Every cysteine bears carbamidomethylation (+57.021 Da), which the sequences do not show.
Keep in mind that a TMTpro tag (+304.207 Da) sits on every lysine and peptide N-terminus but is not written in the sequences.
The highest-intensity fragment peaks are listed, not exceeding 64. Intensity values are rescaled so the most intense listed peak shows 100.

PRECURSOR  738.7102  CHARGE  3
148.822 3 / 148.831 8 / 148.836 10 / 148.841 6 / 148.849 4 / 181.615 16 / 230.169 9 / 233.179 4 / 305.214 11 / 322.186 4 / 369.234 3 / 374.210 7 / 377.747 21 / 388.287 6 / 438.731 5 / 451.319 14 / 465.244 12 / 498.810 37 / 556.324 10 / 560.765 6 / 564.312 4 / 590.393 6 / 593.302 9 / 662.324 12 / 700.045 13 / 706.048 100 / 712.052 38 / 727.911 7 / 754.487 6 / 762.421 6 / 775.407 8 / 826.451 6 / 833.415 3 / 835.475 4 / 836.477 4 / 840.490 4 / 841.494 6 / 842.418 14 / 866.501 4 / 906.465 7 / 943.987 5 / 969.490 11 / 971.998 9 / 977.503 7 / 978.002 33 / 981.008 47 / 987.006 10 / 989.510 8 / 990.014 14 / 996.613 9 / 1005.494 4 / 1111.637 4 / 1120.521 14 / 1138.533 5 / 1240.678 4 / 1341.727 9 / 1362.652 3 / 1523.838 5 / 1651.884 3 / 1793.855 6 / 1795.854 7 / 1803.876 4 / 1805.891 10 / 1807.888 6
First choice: CQS(+79.97)LTEDLEFRK - 0.99
Precursor error: +1.8 ppm
Cleavages seen: 9 of 11
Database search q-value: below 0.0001
Source protein: Lamin-B1 (LMNB1, P20700)
Species: Homo sapiens
Measured neutral mass: 2213.109 Da
Order not shown by the fragments: L8-E9, F10-R11
Peak identities: p-98(3+) at 706.048 | y5(2+) at 498.810 | y3(2+) at 377.747 | b7-98 at 1120.521 | y1 at 451.319 | b3-98 at 662.324 | b1 at 465.244 | whole tag at 305.214 | y6(2+) at 556.324 | b2 at 593.302 | y5 at 996.613 | y8 at 1341.727 | b4-98 at 775.407 | y9(2+) at 727.911 | y3 at 754.487 | y2-17 at 590.393 | y10-98(2+) at 762.421 | y11-98(2+) at 826.451 | y10-98 at 1523.838 | y7 at 1240.678 | y4-17 at 866.501 | y6 at 1111.637 | b6-98 at 1005.494 | y3-17(2+) at 369.234 | b11-98(2+) at 833.415 | y11-98 at 1651.884 | b9-98 at 1362.652

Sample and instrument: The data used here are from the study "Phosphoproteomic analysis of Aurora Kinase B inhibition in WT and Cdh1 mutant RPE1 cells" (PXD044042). The sample is from Homo sapiens. The digestion used trypsin. Setup: Orbitrap Eclipse, HCD.